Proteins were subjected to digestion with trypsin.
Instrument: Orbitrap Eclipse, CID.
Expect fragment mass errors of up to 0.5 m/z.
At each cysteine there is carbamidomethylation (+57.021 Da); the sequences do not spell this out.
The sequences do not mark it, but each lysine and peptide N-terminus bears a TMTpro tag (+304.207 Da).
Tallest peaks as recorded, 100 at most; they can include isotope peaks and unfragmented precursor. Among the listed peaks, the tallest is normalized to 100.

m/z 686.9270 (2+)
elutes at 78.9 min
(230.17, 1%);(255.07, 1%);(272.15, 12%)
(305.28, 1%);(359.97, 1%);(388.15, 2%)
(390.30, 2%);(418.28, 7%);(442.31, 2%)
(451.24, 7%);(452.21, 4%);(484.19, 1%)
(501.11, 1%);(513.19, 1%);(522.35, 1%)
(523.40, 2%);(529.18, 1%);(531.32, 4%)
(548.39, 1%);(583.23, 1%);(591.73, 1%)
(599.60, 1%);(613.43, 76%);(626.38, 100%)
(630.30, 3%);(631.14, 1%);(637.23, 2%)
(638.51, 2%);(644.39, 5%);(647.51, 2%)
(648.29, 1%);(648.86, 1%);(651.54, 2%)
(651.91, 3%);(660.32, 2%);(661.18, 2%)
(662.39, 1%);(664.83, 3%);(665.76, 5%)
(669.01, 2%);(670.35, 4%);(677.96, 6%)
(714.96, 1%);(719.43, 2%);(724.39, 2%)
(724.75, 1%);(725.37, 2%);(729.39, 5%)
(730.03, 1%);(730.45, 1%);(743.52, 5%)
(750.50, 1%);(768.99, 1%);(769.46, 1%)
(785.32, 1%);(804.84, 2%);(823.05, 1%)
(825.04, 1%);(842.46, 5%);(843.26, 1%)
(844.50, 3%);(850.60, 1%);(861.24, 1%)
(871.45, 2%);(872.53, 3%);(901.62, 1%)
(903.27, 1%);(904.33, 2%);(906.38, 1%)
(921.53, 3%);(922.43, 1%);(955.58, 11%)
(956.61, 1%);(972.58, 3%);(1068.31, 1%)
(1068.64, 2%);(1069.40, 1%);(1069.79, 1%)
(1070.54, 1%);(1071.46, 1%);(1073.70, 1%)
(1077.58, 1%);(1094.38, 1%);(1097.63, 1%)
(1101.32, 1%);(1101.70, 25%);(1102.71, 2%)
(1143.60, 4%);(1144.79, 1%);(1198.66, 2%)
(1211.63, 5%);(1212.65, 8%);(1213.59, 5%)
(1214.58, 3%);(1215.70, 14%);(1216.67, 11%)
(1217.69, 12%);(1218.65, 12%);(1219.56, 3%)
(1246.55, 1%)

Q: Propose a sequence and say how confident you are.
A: LLLVTGAEPR
Assignment confidence: secure, 99%

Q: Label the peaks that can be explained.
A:
272.15	y2
630.30	y6
729.39	y7
842.46	y8
955.58	y9
418.28	b1
531.32	b2
644.39	b3
743.52	b4
844.50	b5
972.58	b7
1101.70	b8
1198.66	b9
626.38	b3-H2O
725.37	b4-H2O
677.96	p-H2O 2+
631.14	y6 isotope
956.61	y9 isotope
1102.71	b8 isotope

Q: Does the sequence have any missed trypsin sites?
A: Missed sites: 0.